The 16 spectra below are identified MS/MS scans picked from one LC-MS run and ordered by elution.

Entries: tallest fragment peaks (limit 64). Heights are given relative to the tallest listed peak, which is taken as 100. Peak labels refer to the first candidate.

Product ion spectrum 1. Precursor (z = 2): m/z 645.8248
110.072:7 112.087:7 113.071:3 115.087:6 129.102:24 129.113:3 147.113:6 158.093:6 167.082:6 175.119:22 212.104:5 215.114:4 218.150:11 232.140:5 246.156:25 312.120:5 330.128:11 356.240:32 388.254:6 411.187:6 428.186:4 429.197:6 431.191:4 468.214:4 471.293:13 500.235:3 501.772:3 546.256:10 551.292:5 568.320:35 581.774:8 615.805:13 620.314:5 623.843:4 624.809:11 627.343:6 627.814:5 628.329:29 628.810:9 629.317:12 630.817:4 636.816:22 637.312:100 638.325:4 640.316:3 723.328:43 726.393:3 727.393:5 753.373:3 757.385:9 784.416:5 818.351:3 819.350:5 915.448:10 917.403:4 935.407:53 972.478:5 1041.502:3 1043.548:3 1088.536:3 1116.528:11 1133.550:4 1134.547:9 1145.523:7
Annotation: y1 +R (175.119) | y2 +G (232.140) | y6 (620.314) | y7 +C (723.328) | y9 +PD (935.407) | y10 2+ +R (546.256) | y11 2+ +A (581.774) | b3 +KAR (356.240) | b5 +PD (568.320) | b7 +CI (784.416) | b8 +M (915.448) | b9 +G (972.478) | b11 +SG (1116.528) | y1-NH3 (158.093) | y2-NH3 (215.114) | y9-H2O (917.403) | y11-NH3 (1145.523) | b5-NH3 (551.292) | b10-H2O (1041.502) | a11 (1088.536) | parent-H2O 2+ (636.816) | parent-NH3 2+ (637.312) | immonium R-NH3 (112.087) | immonium R (129.113)
Best candidate: KARPDCIMGSGR
How sure: 99%

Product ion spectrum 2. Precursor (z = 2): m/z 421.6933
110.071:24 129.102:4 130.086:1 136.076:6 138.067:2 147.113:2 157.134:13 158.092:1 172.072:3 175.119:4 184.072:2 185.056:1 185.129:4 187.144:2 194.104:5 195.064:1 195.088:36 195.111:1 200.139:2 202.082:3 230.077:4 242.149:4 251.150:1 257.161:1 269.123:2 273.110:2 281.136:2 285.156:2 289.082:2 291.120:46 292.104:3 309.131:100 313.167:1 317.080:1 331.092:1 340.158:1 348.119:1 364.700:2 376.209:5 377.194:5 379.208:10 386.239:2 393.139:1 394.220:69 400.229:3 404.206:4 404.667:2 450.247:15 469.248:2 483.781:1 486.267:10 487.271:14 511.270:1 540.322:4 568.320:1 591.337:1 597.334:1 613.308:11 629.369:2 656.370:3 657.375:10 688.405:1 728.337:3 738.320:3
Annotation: y1 +R (175.119) | y3 +GF (379.208) | y4 +A (450.247) | y5 +Y (613.308) | y6 +D (728.337) | b2 +ND (230.077) | b3 +Y (393.139) | y1-NH3 (158.092) | a2 (202.082) | immonium Y (136.076)
Best candidate: NDYAGFR
How sure: 90%

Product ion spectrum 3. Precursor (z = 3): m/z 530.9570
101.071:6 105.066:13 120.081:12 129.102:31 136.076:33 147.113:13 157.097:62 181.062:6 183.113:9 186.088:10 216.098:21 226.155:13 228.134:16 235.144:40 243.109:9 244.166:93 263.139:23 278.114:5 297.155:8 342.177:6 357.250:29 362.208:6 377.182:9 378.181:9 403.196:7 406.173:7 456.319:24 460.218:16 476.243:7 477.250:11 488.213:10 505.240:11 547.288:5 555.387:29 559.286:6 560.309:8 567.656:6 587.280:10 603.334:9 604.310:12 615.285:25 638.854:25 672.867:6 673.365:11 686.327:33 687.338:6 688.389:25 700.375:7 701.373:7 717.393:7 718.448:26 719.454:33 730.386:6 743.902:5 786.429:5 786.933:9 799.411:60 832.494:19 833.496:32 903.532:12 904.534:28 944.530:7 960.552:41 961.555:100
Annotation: y1 +K (147.113) | y10 2+ (603.334) | y11 2+ +A (638.854) | y12 2+ +V (688.389) | b2 +SQ (216.098) | y1-H2O (129.102) | y13-NH3 2+ (743.902) | b3-H2O (297.155) | immonium Q (101.071) | immonium F (120.081)
Best candidate: SQVAGFRLNTLQEK
How sure: 90%
Another precursor seems to contribute: VGANYVVLPK (2+, m/z 530.32): b2 (157.097) | b3 (228.134) | y2 (244.166) | b4 (342.177) | y3 (357.250) | y4 (456.319) | b5 (505.240) | y5 (555.387) | b6 (604.310) | y6 (718.448) | y7 (832.494) | y8 (903.532) | y9 (960.552)

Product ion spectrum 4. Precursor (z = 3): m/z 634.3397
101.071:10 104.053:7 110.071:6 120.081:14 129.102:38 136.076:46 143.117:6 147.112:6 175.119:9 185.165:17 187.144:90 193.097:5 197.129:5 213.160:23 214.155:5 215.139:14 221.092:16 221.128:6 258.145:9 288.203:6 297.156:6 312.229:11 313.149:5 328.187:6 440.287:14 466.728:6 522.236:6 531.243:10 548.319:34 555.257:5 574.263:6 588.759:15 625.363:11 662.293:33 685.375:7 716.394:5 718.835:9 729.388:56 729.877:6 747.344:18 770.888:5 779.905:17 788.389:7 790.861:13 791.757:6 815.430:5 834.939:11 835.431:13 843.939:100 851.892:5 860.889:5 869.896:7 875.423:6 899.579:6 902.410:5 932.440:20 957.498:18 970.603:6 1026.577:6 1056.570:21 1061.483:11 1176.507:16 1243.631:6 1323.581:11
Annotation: y1 +K (147.112) | y9 (1243.631) | y11 2+ +TL (729.388) | y12 2+ +T (779.905) | y13 2+ +A (815.430) | y14 2+ +G (843.939) | b2 +TI (215.139) | y1-H2O (129.102) | y2-H2O (258.145) | y14-H2O 2+ (834.939) | y14-NH3 2+ (835.431) | b2-H2O (197.129) | a2 (187.144) | immonium Y (136.076)
Best candidate: TIGATTLDEYRKYIEK
How sure: 90%
Another precursor seems to contribute: YGTSGLFDEGSCHPYLR (3+, m/z 634.62): y1 (175.119) | b2 (221.092) | y2 (288.203) | y4 (548.319) | y5 (685.375) | y6 (788.389) | y7 (875.423) | y8 (932.440) | y9 (1061.483) | y10 (1176.507) | y11 (1323.581)

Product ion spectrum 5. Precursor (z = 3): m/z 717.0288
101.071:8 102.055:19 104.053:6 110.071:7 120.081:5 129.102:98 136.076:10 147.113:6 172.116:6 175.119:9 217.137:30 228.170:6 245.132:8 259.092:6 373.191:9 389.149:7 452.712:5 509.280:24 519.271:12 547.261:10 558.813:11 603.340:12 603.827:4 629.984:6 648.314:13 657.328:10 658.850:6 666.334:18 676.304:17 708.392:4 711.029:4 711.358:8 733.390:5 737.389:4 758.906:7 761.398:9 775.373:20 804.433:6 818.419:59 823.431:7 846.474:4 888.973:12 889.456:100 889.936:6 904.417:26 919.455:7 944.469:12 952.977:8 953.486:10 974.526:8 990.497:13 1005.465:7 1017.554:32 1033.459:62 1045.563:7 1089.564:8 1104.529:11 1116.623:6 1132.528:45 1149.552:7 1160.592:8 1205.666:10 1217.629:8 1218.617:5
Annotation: y1 +K (147.113) | y8 (804.433) | y9 +D (919.455) | y10 +A (990.497) | y11 +V (1089.564) | y12 +Q (1217.629) | y13 2+ +V (658.850) | y15 2+ +SL (758.906) | y16 2+ +E (823.431) | y18 2+ +QM (952.977) | b2 +MI (245.132) | b3 +Q (373.191) | y1-H2O (129.102) | y18-NH3 2+ (944.469) | a2 (217.137) | parent-H2O 3+ (711.029) | parent-NH3 3+ (711.358) | immonium Q (101.071) | immonium E (102.055) | immonium M (104.053) | y18 2+ iso1 (953.486)
Best candidate: MIQMESLVQVADNTGARSAK
How sure: 99%

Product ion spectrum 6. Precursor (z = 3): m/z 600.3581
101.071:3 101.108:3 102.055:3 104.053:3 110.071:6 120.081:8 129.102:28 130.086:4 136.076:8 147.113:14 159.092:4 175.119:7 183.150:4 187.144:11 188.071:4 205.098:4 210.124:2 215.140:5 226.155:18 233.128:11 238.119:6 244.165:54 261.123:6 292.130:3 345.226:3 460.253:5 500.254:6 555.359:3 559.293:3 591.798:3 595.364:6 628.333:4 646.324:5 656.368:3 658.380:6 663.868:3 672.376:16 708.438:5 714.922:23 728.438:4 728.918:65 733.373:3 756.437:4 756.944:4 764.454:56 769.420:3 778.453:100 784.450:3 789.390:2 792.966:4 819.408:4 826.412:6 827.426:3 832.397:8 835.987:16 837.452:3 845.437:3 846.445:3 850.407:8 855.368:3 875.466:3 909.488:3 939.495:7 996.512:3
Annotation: y1 +K (147.113) | y2 +P (244.165) | y12 2+ (728.438) | y13 2+ +E (792.966) | b2 +TI (215.140) | b7 (875.466) | b11 2+ (672.376) | b12 2+ +L (728.918) | b13 2+ +V (778.453) | y1-H2O (129.102) | y1-NH3 (130.086) | y2-H2O (226.155) | y13-NH3 2+ (784.450) | b11-NH3 2+ (663.868) | a2 (187.144) | immonium Q (101.071) | immonium K (101.108) | immonium E (102.055) | immonium F (120.081)
Best candidate: TIELFRDRIQALVPK
How sure: 99%

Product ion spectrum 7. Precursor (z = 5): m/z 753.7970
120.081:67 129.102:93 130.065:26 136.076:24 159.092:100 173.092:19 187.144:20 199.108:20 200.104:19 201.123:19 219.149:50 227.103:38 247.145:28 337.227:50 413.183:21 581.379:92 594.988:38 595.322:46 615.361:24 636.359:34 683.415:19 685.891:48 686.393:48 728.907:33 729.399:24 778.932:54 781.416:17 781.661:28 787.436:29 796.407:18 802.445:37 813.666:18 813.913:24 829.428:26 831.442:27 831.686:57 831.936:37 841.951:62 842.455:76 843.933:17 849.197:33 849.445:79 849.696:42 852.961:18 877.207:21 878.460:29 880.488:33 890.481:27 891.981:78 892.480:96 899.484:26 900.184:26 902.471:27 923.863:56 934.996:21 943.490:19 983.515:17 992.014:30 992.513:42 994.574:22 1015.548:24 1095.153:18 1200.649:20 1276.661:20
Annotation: y5 (615.361) | y6 +A (686.393) | y7 +T (787.436) | y8 +D (902.471) | y9 +L (1015.548) | y12 2+ +AGK (636.359) | y13 2+ +V (685.891) | y14 2+ +W (778.932) | y16 2+ +PE (891.981) | y16 3+ (594.988) | b6 (683.415) | b13 2+ (728.907) | b15 2+ +PE (841.951) | b16 2+ +W (934.996) | b17 2+ +N (992.014) | b8-H2O (880.488) | b17-NH3 2+ (983.515) | int. PEW (413.183) | immonium W (159.092) | y16 3+ iso1 (595.322) | b15 2+ iso1 (842.455) | y16 2+ iso1 (892.480) | b17 2+ iso1 (992.513)
Best candidate: KAEQLLQSLKTSEPEWNPEWVAGKLDTAAQLQR
How sure: 90%

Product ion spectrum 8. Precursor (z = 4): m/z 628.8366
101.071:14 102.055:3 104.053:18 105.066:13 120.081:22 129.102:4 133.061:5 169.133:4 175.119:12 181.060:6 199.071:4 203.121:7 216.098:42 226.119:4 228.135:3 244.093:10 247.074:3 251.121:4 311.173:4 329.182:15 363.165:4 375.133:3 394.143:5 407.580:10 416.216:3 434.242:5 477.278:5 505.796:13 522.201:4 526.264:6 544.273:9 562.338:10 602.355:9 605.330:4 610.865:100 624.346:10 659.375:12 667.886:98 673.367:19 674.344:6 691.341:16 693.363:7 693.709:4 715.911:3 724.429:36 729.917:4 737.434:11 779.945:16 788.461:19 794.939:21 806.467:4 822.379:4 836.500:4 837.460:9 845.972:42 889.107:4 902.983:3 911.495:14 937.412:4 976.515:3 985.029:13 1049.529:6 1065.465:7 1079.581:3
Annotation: y1 +R (175.119) | y8 2+ (505.796) | y9 2+ +L (562.338) | y10 2+ +P (610.865) | y10 3+ (407.580) | y11 2+ +N (667.886) | y12 2+ +I (724.429) | y13 2+ +Q (788.461) | y14 2+ +D (845.972) | y15 2+ +M (911.495) | y16 2+ +F (985.029) | b2 +SQ (216.098) | b3 +L (329.182) | b4 +S (416.216) | b5 +Q (544.273) | b6 +F (691.341) | b7 +M (822.379) | b8 +D (937.412) | b9 +Q (1065.465) | y10-NH3 2+ (602.355) | y11-NH3 2+ (659.375) | y12-NH3 2+ (715.911) | y13-NH3 2+ (779.945) | y14-NH3 2+ (837.460) | y15-NH3 2+ (902.983) | y16-NH3 2+ (976.515) | b2-NH3 (199.071) | b3-H2O (311.173) | b5-H2O (526.264) | int. IN (228.135) | int. DQ (244.093) | int. MD (247.074) | int. SQF (363.165) | int. MDQ (375.133) | int. FMD (394.143) | int. QFMD (522.201) | immonium Q (101.071) | immonium E (102.055) | immonium M (104.053) | immonium F (120.081)
Best candidate: SQLSQFMDQINPLAELTHKRR
How sure: 99%
Another precursor seems to contribute: APQPDAIINEVIFSSRK (3+, m/z 629.01): y4 (477.278) | y5 (624.346) | y6 (737.434) | y7 (836.500) | b10 (1049.529) | y9 (1079.581)

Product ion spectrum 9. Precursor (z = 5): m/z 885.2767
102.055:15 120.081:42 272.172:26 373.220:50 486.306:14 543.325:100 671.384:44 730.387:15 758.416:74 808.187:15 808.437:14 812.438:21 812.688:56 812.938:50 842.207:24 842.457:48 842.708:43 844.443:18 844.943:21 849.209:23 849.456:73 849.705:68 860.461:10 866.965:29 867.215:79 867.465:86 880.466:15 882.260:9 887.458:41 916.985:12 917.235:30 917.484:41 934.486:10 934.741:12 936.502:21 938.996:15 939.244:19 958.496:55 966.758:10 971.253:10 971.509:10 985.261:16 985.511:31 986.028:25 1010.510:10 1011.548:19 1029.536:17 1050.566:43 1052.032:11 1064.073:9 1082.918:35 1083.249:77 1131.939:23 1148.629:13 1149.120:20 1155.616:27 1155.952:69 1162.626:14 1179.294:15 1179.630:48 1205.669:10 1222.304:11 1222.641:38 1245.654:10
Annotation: y2 +PR (272.172) | y3 +T (373.220) | y4 +I (486.306) | y5 +G (543.325) | y6 +Q (671.384) | y7 +S (758.416) | y8 +E (887.458) | y9 +A (958.496) | y10 +A (1029.536) | y19 2+ (1064.073) | b13 2+ (730.387) | b15 2+ +ID (844.443) | b17 2+ +AI (936.502) | b18 2+ +V (986.028) | b19 2+ +E (1050.566) | b21 2+ +PV (1148.629) | b29 3+ (1082.918) | b30 3+ +F (1131.939) | b31 3+ +A (1155.616) | b32 3+ +A (1179.294) | b33 3+ +E (1222.304) | immonium E (102.055) | immonium F (120.081) | b15 2+ iso1 (844.943) | b29 3+ iso1 (1083.249) | b21 2+ iso1 (1149.120) | b31 3+ iso1 (1155.952) | b32 3+ iso1 (1179.630) | b33 3+ iso1 (1222.641)
Best candidate: AALQGSYIVRREDIDAIVEPVLMHRVVTNFAAESQGITPR
How sure: 90%

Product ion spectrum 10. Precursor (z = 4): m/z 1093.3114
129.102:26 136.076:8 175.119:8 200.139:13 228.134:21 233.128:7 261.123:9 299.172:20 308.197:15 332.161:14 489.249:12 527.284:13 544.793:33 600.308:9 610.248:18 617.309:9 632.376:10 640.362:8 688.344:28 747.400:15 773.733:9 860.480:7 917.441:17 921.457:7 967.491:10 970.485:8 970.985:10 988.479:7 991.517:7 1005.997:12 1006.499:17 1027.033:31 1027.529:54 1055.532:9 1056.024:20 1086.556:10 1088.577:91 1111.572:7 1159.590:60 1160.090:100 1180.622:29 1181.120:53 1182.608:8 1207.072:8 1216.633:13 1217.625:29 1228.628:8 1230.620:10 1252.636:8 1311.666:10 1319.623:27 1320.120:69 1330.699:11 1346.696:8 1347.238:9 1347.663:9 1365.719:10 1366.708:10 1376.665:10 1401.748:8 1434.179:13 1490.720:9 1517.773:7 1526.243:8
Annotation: y1 +R (175.119) | y5 (632.376) | y6 +D (747.400) | y7 +L (860.480) | y8 +M (991.517) | y9 +P (1088.577) | y9 2+ (544.793) | y10 +E (1217.625) | y11 +L (1330.699) | y12 +A (1401.748) | y17 2+ (1005.997) | y20 2+ +PPL (1159.590) | b4 (489.249) | b5 +Q (617.309) | b6 +A (688.344) | b10 (1086.556) | b18 2+ (970.485) | b19 2+ +L (1027.033) | b22 2+ +PPL (1180.622) | y10-H2O 2+ (600.308) | int. LPP (308.197) | int. PYA (332.161) | int. PYAYD (610.248) | immonium Y (136.076) | b18 2+ iso1 (970.985) | y17 2+ iso1 (1006.499) | b19 2+ iso1 (1027.529) | y20 2+ iso1 (1160.090) | b22 2+ iso1 (1181.120)
Best candidate: MTKQQAPSTIGYADGKYVLPPLPYAYDALEPMLDEKTVR
How sure: 90%

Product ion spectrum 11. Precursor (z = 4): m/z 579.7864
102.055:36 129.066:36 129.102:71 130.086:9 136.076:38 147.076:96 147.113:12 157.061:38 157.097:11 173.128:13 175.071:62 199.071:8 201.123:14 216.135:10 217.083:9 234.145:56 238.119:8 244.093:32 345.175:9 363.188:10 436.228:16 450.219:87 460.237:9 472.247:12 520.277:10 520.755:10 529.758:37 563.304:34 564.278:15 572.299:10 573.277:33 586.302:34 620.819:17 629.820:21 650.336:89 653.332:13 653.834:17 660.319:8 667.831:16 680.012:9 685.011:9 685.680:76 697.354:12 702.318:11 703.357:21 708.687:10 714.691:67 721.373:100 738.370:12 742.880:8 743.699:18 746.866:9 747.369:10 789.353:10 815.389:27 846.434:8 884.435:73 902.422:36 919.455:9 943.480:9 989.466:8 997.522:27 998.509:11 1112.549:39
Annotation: y1 +K (147.113) | y2 +S (234.145) | y3 +E (363.188) | y4 +S (450.219) | y5 +I (563.304) | y6 +S (650.336) | y7 +A (721.373) | y8 +Y (884.435) | y9 +L (997.522) | y10 +D (1112.549) | y11 2+ +K (620.819) | y13 2+ +ML (742.880) | y17 3+ (653.332) | y18 3+ +P (685.680) | y19 3+ +S (714.691) | y20 3+ +S (743.699) | b2 +SS (175.071) | y1-H2O (129.102) | y1-NH3 (130.086) | y2-H2O (216.135) | y3-H2O (345.175) | y7-H2O (703.357) | b2-H2O (157.061) | b3-H2O (244.093) | a2 (147.076) | int. SI-CO (173.128) | int. SE-H2O (199.071) | int. SI (201.123) | int. SE (217.083) | int. KDLY (520.277) | immonium E (102.055) | immonium Y (136.076)
Best candidate: SSSPAMRDMLKDLYASISESK
How sure: 99%

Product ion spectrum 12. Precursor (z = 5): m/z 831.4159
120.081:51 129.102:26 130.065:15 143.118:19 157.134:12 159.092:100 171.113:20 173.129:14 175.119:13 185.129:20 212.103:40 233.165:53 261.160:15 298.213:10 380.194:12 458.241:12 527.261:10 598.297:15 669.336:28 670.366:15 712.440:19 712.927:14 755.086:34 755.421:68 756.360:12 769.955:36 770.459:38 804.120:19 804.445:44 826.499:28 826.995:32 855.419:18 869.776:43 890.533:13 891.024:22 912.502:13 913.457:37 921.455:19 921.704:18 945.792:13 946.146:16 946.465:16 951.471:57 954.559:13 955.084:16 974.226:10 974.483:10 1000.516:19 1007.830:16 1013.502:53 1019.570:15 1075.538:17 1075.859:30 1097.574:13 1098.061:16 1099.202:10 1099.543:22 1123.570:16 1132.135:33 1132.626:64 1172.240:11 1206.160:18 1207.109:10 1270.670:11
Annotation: y1 +R (175.119) | y18 2+ (1000.516) | y20 2+ +GH (1097.574) | y24 3+ (869.776) | y25 3+ +M (913.457) | y26 3+ +N (951.471) | y27 3+ +W (1013.502) | y28 3+ +W (1075.538) | y29 3+ +A (1099.202) | b2 +FI (261.160) | a2 (233.165) | int. GGP (212.103) | int. PNPA (380.194) | int. PAFAA (458.241) | int. PNPAF (527.261) | immonium F (120.081) | immonium W (159.092) | y29 3+ iso1 (1099.543)
Best candidate: FIPNPAFAAWWNMGNLEGHGGPLSQQQINKMAQMGRR
How sure: 90%

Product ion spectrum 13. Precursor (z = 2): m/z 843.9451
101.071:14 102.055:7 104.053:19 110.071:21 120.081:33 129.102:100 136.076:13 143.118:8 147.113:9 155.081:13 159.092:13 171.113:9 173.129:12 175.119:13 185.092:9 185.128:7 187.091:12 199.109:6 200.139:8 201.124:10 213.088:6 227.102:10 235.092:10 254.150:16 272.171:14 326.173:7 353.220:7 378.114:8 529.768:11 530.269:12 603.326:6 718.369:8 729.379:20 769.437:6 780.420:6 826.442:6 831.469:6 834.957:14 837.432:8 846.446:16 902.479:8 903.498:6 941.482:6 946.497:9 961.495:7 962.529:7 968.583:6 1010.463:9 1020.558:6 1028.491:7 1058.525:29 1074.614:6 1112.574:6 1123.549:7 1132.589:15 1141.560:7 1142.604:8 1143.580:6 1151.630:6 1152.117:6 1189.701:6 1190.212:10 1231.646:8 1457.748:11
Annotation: y1 +K (147.113) | y7 (831.469) | y8 +D (946.497) | y9 +W (1132.589) | y10 +V (1231.646) | y12 +PE (1457.748) | y12 2+ (729.379) | y1-H2O (129.102) | parent-H2O 2+ (834.957) | immonium E (102.055) | immonium W (159.092)
Best candidate: KTPEVWDILEEVTK
How sure: 90%

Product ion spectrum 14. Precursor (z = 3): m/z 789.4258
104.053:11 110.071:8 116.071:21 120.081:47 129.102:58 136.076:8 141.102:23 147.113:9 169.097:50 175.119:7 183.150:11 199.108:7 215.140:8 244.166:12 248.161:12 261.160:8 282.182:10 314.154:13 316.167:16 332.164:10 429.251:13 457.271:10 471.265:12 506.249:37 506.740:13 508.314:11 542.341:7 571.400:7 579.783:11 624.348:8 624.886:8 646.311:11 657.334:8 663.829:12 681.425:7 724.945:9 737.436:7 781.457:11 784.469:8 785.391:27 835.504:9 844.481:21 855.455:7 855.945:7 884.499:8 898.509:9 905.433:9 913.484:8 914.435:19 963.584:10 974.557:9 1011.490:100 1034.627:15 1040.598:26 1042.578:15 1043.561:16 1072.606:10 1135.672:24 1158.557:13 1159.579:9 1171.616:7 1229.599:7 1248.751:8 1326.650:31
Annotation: y1 +R (175.119) | y5 (657.334) | y7 +GA (785.391) | y8 +E (914.435) | y9 +P (1011.490) | y9 2+ (506.249) | y10 +F (1158.557) | y10 2+ (579.783) | y11 +A (1229.599) | y12 +P (1326.650) | y12 2+ (663.829) | b7 (844.481) | b8 2+ +P (471.265) | b9 +V (1040.598) | b16 2+ (855.455) | int. PA-CO (141.102) | int. PA (169.097) | int. PAF (316.167) | immonium M (104.053) | immonium F (120.081)
Best candidate: MPIKINFPVPAFPEGASFFTR
How sure: 90%

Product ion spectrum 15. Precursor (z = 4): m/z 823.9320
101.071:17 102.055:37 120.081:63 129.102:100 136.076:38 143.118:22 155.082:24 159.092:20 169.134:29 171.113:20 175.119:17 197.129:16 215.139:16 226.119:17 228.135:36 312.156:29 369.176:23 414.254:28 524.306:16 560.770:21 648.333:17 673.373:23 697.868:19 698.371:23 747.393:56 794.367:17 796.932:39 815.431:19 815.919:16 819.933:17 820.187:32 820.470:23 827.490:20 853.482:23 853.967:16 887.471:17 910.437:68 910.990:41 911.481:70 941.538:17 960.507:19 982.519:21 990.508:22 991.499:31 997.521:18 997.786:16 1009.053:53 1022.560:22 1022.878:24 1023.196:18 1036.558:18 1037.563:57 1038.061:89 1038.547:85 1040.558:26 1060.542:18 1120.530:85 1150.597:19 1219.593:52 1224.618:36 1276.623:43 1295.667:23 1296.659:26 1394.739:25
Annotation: y1 +R (175.119) | y9 (910.437) | y10 +K (1038.547) | y11 +W (1224.618) | y12 +A (1295.667) | y12 2+ (648.333) | y13 +V (1394.739) | y13 2+ (697.868) | y14 2+ +V (747.393) | y15 2+ +V (796.932) | y16 2+ +L (853.482) | y17 2+ +D (910.990) | y18 2+ +V (960.507) | y19 2+ +P (1009.053) | y20 2+ +G (1037.563) | y29 3+ (1060.542) | b2 +IN (228.135) | b8 (991.499) | b9 +E (1120.530) | b9 2+ (560.770) | b10 +V (1219.593) | b11 +G (1276.623) | b18-H2O 2+ (990.508) | int. VA-CO (143.118) | int. GP (155.082) | int. PV-CO (169.134) | int. VA (171.113) | int. PV (197.129) | int. PVD (312.156) | int. GPVD (369.176) | immonium E (102.055) | immonium F (120.081) | immonium Y (136.076) | immonium W (159.092) | y13 2+ iso1 (698.371) | y20 2+ iso1 (1038.061) | y12 iso1 (1296.659)
Best candidate: INVYRDTEEVGPVDLVVVAWKSTANAGFSR
How sure: 99%

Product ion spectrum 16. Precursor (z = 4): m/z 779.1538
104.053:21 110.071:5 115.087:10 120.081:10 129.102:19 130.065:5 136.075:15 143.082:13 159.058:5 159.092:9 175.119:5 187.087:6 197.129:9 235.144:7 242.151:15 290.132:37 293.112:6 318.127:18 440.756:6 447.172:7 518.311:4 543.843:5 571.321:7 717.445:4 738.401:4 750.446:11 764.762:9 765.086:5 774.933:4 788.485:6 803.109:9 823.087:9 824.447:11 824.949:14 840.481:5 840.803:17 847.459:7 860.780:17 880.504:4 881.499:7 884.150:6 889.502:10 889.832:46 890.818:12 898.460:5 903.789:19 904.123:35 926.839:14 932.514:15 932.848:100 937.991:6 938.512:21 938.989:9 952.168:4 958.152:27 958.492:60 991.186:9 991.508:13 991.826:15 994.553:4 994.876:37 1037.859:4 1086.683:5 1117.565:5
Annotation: y1 +R (175.119) | y4 +FPV (518.311) | y6 +AK (717.445) | y7 +A (788.485) | y10 +KGL (1086.683) | y10 2+ (543.843) | y14 2+ (750.446) | y17 2+ +MMD (938.989) | y22 3+ (823.087) | y23 3+ +L (860.780) | y24 3+ +E (903.789) | y25 3+ +Y (958.152) | b2 +AA (143.082) | b3 +V (242.151) | a2 (115.087) | immonium M (104.053) | immonium F (120.081) | immonium Y (136.075) | immonium W (159.092) | y24 3+ iso1 (904.123) | y25 3+ iso1 (958.492)
Best candidate: AAVYELECAMRMMDWAGVKGLAAKFPVR
How sure: 90%

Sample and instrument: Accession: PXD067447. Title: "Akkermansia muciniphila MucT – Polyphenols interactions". Taxon: Akkermansia muciniphila ATCC BAA-835. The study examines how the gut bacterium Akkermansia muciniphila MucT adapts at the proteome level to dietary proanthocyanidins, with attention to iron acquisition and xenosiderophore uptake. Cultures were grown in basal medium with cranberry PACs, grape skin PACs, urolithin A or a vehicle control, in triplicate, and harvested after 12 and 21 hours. Conditions of this sample: strain: MucT (ATCC BAA-835); material: cells; medium: basal medium; treatment: vehicle control; time: 21 h. The digestion used trypsin. Recorded with HCD fragmentation (instrument: Orbitrap Exploris 480).